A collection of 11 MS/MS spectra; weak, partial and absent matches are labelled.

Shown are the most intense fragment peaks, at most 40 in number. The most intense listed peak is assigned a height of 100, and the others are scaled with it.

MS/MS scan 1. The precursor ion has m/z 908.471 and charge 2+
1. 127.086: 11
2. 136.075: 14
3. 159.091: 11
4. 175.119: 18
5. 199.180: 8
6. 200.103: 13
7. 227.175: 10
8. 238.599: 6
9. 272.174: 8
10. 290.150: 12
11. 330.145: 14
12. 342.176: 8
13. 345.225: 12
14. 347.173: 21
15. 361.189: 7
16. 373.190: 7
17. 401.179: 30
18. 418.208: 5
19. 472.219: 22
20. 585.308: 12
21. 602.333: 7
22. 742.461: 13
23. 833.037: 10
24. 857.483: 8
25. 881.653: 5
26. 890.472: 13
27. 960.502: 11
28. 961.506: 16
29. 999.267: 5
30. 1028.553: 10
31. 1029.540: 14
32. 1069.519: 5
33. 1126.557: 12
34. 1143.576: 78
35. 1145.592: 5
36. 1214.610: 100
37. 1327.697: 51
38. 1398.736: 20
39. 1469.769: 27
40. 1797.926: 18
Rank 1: QAFAALAN(deam)GNDNLAVAVR, 60%; QAFAALANGN(deam)DNLAVAVR, 40%
Protein: Phosphoenolpyruvate synthase (ppsA, Q02KR1)
Matched peaks (best match): 1214.610 y12, 1143.576 y11, 1327.697 y13, 401.179 b4-NH3, 1469.769 y15, 472.219 b5-NH3, 347.173 b3, 1398.736 y14, 175.119 y1, 330.145 b3-NH3, 200.103 b2, 742.461 y7, 585.308 b6-NH3, 1126.557 y11-NH3, 345.225 y3, 290.150 int AFA, 1028.553 y10, 857.483 y8, 602.333 b6, 361.189 int AFAA, 418.208 b4

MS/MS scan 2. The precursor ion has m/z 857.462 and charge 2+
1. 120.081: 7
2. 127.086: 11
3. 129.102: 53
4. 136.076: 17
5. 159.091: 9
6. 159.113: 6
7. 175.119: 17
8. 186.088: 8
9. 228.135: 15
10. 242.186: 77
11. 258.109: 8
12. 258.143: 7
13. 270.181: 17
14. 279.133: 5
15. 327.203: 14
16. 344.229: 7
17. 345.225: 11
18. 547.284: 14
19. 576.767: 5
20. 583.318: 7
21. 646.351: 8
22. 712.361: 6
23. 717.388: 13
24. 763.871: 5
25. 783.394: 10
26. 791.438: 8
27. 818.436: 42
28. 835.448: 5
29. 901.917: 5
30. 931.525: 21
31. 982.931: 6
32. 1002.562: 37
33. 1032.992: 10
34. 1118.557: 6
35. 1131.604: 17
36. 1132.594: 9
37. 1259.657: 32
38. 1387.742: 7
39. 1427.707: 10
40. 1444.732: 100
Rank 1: (cam)-VIGQQEAITAVSDAVR, 60%
Matched peaks: 1444.732 y14, 242.186 a2, 129.102 a1, 818.436 y8, 1002.562 y10, 1259.657 y12, 931.525 y9, 1131.604 y11, 270.181 b2, 175.119 y1, 547.284 y5, 327.203 b3, 717.388 y7, 345.225 y3, 1427.707 y14-NH3, 783.394 b7, 646.351 y6, 258.109 int QE, 186.088 int GQ, 258.143 int AVS, 583.318 b5, 712.361 b6

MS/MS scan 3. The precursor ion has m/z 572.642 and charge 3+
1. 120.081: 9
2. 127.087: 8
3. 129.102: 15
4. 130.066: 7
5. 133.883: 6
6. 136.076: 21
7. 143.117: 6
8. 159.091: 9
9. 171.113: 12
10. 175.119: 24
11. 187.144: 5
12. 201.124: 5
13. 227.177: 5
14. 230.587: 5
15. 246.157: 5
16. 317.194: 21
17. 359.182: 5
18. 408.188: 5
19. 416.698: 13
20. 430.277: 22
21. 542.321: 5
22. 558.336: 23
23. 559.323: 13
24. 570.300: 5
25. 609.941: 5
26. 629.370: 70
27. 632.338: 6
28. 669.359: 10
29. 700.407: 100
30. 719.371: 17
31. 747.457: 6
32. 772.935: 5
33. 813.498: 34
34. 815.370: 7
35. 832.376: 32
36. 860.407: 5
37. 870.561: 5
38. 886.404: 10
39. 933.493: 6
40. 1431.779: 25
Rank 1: IGDK(carb)LM(ox)DAIAAQLAAR, 70%; (carb)-IGDKLM(ox)DAIAAQLAAR, 15%
Protein: Glutathione synthetase (gshB, Q9I697)
Matched peaks (best match): 700.407 y7, 629.370 y6, 813.498 y8, 832.376 b7, 175.119 y1, 558.336 y5, 430.277 y4, 317.194 y3, 416.698 b7²⁺, 171.113 b2, 886.404 b8-NH3, 815.370 b7-NH3, 143.117 a2, 246.157 y2, 359.182 b6²⁺, 408.188 b7-NH3²⁺

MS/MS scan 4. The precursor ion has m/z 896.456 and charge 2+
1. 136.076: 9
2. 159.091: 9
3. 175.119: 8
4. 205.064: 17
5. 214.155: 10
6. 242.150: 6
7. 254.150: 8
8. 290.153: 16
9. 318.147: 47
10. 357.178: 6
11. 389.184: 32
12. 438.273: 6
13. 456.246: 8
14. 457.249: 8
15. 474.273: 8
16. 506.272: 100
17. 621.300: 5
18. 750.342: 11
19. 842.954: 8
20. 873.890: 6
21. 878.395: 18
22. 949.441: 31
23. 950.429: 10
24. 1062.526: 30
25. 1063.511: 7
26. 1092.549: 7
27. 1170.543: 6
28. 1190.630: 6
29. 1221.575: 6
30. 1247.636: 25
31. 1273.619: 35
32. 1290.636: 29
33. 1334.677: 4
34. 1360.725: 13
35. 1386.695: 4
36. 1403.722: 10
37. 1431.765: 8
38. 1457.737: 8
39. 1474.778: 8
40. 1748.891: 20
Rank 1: M(ox)GIALGK(carb)LAQEDPSFR, 85%
Modifications: oxidation on M1 and carbamylation on K7 | Share of listed intensity explained: 70% | Cleavages seen: 11 of 15 | Protein: Elongation factor G 1 (fusA, Q9HWD2)
Matched peaks: 506.272 y4, 318.147 b3, 1273.619 y11-NH3, 389.184 b4, 949.441 y8, 1062.526 y9, 1290.636 y11, 878.395 y7, 205.064 b2, 290.153 a3, 750.342 y6, 1403.722 y12, 1457.737 y13-NH3, 254.150 b3-CH4SO, 175.119 y1, 1474.778 y13, 438.273 b5-CH4SO, 242.150 int GIA, 621.300 y5, 1386.695 y12-NH3

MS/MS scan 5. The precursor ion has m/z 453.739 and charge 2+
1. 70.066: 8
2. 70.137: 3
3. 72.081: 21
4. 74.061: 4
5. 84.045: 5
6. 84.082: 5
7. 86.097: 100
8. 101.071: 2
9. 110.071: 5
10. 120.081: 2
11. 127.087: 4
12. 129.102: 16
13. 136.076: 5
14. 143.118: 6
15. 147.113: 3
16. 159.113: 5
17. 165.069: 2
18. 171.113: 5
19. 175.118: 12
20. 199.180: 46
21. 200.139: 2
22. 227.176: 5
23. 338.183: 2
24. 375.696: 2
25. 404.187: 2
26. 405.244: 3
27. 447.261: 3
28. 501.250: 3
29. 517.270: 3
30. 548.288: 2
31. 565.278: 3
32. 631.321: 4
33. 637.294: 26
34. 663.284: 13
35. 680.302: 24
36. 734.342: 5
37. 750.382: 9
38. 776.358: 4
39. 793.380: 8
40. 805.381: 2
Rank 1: IIDC(cam)K(carb)SK, 90%
Modifications: carbamidomethylation on C4 and carbamylation on K5 | Share of listed intensity explained: 60% | Cleavages seen: 5 of 6 | Protein: Acetyl-coenzyme A synthetase 1 (acsA1, Q9I558)
Matched peaks: 86.097 imm L/I, 199.180 a2, 680.302 y5, 129.102 y1-H2O, 663.284 y5-NH3, 793.380 y6, 227.176 b2, 84.082 imm K-NH3, 776.358 y6-NH3, 565.278 y4, 405.244 y3, 147.113 y1

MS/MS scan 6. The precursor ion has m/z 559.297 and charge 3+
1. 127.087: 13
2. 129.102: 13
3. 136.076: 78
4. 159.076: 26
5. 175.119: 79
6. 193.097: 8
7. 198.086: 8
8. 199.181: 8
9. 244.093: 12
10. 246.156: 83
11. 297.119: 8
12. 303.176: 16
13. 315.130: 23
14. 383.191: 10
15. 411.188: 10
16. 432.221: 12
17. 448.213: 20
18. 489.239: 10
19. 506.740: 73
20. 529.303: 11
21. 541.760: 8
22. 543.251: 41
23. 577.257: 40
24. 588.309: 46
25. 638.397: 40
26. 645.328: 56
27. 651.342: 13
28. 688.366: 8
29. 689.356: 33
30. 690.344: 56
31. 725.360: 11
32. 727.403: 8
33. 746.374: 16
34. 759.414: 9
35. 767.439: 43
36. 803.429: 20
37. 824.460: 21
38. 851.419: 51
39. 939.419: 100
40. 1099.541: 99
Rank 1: IIRPSAEYTGVE(cam)QR, 50%; IIRPSAE(cam)YTGVEQR, 20%
Matched peaks (best match): 175.119 y1, 136.076 imm Y, 645.328 y5, 588.309 y4, 767.439 b7, 638.397 b6, 746.374 y6, 303.176 y2, 725.360 y12²⁺, 489.239 y3, 199.181 a2

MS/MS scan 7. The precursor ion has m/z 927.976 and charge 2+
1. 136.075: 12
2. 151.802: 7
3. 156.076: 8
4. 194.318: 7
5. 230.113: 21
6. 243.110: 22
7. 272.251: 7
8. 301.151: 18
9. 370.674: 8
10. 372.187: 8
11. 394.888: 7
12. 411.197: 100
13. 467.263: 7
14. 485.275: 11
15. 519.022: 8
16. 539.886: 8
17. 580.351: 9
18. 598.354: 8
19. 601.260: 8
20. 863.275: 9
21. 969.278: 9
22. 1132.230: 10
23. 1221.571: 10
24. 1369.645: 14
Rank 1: TQAALLLQQM(ox)ETVPASH selected as M+1, 99%
Modifications: oxidation on M10 | Share of listed intensity explained: 61% | Cleavages seen: 8 of 16 | Protein: Response regulator (erdR, A0A071L176)
Matched peaks: 411.197 y4, 243.110 y2, 230.113 b2, 301.151 b3, 485.275 b5, 156.076 y1, 598.354 b6, 372.187 b4, 467.263 b5-H2O

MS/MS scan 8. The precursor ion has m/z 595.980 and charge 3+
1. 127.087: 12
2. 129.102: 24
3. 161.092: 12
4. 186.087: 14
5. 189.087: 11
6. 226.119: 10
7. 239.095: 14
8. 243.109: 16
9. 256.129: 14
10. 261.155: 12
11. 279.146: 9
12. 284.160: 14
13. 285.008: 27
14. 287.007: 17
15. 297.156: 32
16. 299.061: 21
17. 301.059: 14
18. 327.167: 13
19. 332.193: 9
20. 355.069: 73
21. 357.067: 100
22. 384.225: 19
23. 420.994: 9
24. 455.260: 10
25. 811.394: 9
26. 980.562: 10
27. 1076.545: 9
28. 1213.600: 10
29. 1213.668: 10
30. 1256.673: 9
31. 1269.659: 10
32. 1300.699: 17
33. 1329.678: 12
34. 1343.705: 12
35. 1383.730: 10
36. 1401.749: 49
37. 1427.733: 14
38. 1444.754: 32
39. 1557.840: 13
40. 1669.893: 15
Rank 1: ANGVTSFEGHGK(carb)LLANK, 85%
Modifications: carbamylation on K12 | Share of listed intensity explained: 20% | Cleavages seen: 8 of 16 | Protein: Dihydrolipoyl dehydrogenase (lpdG, Q9I3D1)
Matched peaks: 1444.754 y13, 129.102 y1-H2O, 243.109 b3, 1427.733 y13-NH3, 186.087 b2, 261.155 y2, 1343.705 y12, 980.562 y9, 1256.673 y11, 332.193 y3

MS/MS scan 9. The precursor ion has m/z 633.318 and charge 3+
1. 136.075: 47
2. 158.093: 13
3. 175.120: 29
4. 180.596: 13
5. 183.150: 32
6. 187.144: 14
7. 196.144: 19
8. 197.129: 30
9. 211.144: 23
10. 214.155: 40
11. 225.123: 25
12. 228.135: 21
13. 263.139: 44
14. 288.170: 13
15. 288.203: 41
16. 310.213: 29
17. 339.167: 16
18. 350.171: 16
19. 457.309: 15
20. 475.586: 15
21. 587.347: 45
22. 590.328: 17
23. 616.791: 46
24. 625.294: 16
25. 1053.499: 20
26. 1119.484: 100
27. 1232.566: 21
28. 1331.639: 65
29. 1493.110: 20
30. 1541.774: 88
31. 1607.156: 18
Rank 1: QLDPLVIGQDH(cam)YDTAR, 25%; QLDPLVIGQD(cam)HYDTAR, 15%
Matched peaks (best match): 1119.484 y9, 1541.774 y13, 1331.639 y11, 136.075 imm Y, 616.791 y10²⁺, 214.155 a2, 183.150 int PL-CO, 175.120 y1, 310.213 int PLV, 225.123 b2-NH3, 211.144 int PL, 1232.566 y10, 625.294 y5, 339.167 b3-H2O, 158.093 y1-NH3

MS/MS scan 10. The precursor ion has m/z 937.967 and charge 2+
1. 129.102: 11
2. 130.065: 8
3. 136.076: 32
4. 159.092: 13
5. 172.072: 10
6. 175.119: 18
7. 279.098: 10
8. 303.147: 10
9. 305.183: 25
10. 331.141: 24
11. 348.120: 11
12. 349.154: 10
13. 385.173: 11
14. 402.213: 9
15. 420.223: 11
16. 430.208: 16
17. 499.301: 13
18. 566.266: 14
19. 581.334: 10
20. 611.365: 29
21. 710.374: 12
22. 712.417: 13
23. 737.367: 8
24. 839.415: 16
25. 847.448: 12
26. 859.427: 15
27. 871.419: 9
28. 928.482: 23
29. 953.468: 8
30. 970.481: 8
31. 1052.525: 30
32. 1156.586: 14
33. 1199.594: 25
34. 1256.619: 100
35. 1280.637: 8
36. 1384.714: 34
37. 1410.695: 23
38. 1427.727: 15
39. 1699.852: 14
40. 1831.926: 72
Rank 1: FGGSVK(carb)GFNVEEYLSAK, 90%
Modifications: carbamylation on K6 | Share of listed intensity explained: 46% | Cleavages seen: 9 of 16
Matched peaks: 1256.619 y11, 136.076 imm Y, 1052.525 y9, 305.183 y3, 1199.594 y10, 331.141 b4-H2O, 1410.695 y12-NH3, 839.415 y7, 430.208 b5-H2O, 1427.727 y12, 710.374 y6, 129.102 y1-H2O, 581.334 y5, 349.154 b4

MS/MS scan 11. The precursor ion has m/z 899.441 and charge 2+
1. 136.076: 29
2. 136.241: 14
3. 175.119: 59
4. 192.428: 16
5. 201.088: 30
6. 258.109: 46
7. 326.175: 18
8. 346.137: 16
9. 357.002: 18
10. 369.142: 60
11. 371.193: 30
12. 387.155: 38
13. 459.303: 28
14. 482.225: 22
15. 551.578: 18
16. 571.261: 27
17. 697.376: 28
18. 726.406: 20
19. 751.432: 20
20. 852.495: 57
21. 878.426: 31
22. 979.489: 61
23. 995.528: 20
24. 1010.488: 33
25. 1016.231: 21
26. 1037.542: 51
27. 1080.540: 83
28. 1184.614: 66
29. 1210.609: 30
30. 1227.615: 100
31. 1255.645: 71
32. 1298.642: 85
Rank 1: EGAELAFTYQNDK(carb)LR, 90%
Modifications: carbamylation on K13 | Share of listed intensity explained: 58% | Cleavages seen: 8 of 14 | Protein: Enoyl-[acyl-carrier-protein] reductase [NADH] FabI (fabI, Q9ZFE4)
Matched peaks: 1227.615 y9, 1298.642 y10, 1080.540 y8, 979.489 y7, 369.142 b4-H2O, 175.119 y1, 258.109 b3, 387.155 b4, 371.193 int GAEL, 201.088 int AE, 136.076 imm Y, 697.376 y11-H2O²⁺, 459.303 y3, 571.261 b6, 482.225 b5-H2O

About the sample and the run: Taxonomy: Pseudomonas aeruginosa BWHPSA046. Proteins were cut into peptides with trypsin. MS instrument: Q Exactive Plus. Fragment peaks have been charge-reduced to 1+ wherever their charge could be determined.